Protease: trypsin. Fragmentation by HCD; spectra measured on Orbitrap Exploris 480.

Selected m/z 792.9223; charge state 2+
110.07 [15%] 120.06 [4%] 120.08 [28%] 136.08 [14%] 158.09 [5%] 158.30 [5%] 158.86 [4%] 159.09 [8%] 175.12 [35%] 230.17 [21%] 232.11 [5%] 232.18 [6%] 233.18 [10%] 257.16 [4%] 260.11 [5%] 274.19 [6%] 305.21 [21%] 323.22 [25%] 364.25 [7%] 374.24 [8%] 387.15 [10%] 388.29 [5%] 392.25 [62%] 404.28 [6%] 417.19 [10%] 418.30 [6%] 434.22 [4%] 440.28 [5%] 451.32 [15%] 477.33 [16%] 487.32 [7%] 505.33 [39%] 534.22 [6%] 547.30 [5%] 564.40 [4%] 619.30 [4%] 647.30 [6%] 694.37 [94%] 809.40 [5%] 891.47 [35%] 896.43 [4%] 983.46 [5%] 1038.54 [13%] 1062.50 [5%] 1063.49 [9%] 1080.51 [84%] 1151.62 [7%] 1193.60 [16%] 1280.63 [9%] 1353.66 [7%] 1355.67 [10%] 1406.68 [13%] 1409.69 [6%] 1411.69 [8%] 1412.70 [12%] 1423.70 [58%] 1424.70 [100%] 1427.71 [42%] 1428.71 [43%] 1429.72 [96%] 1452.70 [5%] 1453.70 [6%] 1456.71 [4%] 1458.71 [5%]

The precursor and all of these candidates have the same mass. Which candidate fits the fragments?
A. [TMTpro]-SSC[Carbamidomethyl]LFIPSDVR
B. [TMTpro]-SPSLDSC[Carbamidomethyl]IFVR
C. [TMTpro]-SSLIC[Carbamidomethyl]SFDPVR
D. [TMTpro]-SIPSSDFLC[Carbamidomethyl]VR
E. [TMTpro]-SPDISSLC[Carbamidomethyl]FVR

D
Number of matched b and y ions: 4 for A, 7 for B, 4 for C, 15 for D and 6 for E.

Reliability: 99%
Peak identities: 120.08 = Imm-F, 158.09 = y1-NH3, 175.12 = y1, 232.11 = int C[Carbamidomethyl]V-CO, 257.16 = y2-NH3, 260.11 = int C[Carbamidomethyl]V, 274.19 = y2, 305.21 = cleaved tag, 364.25 = a1, 387.15 = int PSSD, 392.25 = b1, 417.19 = y3-NH3, 434.22 = y3, 477.33 = a2, 487.32 = b2-H2O, 505.33 = b2, 534.22 = int PSSDF, 547.30 = y4, 647.30 = int PSSDFL, 694.37 = y5, 809.40 = y6, 891.47 = b6, 896.43 = y7, 983.46 = y8, 1038.54 = b7, 1062.50 = y9-H2O, 1063.49 = y9-NH3, 1080.51 = y9, 1151.62 = b8, 1193.60 = y10